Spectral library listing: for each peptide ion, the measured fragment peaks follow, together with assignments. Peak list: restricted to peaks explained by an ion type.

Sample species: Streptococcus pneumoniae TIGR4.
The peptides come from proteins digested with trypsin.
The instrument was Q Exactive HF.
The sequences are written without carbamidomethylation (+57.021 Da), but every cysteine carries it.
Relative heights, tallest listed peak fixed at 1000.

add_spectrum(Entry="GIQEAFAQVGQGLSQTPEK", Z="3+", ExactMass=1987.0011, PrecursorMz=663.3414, msms=[(143.118, 697, "a2"), (147.111, 213, "y1"), (171.111, 135, "b2"), (186.087, 181, "int(GQ)"), (199.107, 169, "int(TP)"), (258.105, 216, "int(QE)"), (285.154, 87, "int(QVG)"), (299.175, 236, "b3"), (329.144, 305, "int(QEA)"), (347.168, 195, "int(FAQ)"), (355.194, 107, "y3-H2O"), (356.189, 140, "y3-NH3"), (373.207, 1000, "y3"), (474.252, 329, "y4"), (602.310, 123, "y5"), (646.320, 156, "b6"), (689.344, 614, "y6"), (802.420, 198, "y7"), (859.456, 626, "y8"), (970.493, 138, "y9-NH3"), (1044.524, 532, "y10"), (1143.605, 189, "y11")])
P(correct): 99%

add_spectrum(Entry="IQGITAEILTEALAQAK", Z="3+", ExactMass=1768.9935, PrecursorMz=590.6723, msms=[(129.103, 182, "y1-H2O"), (145.098, 139, "int(TA-CO)"), (147.113, 193, "y1"), (173.092, 181, "int(TA)"), (185.129, 233, "int(AL)"), (186.086, 128, "int(QG)"), (187.144, 136, "int(IT-CO)"), (197.128, 290, "int(IT-H2O)"), (200.103, 243, "int(AQ)"), (201.087, 175, "int(AE)"), (203.102, 186, "int(TE-CO)"), (215.140, 264, "int(IT)"), (218.150, 384, "y2"), (225.124, 189, "b2-NH3"), (231.098, 246, "int(TE)"), (242.150, 340, "b2"), (299.170, 404, "b3"), (302.135, 523, "int(TAE)"), (313.188, 164, "int(LAQ)"), (314.172, 177, "int(AEI)"), (329.183, 332, "y3-NH3"), (346.208, 341, "y3"), (412.253, 134, "b4"), (415.219, 335, "int(ITAE)"), (417.245, 1000, "y4"), (495.293, 110, "b5-H2O"), (530.330, 496, "y5"), (567.314, 172, "b6-NH3"), (585.325, 306, "y11-NH3++"), (601.370, 882, "y6"), (695.377, 167, "b7-H2O"), (713.379, 797, "b7"), (730.406, 554, "y7"), (826.465, 328, "b8"), (831.462, 885, "y8"), (926.529, 129, "y9-H2O"), (944.539, 185, "y9")])
P(correct): 99%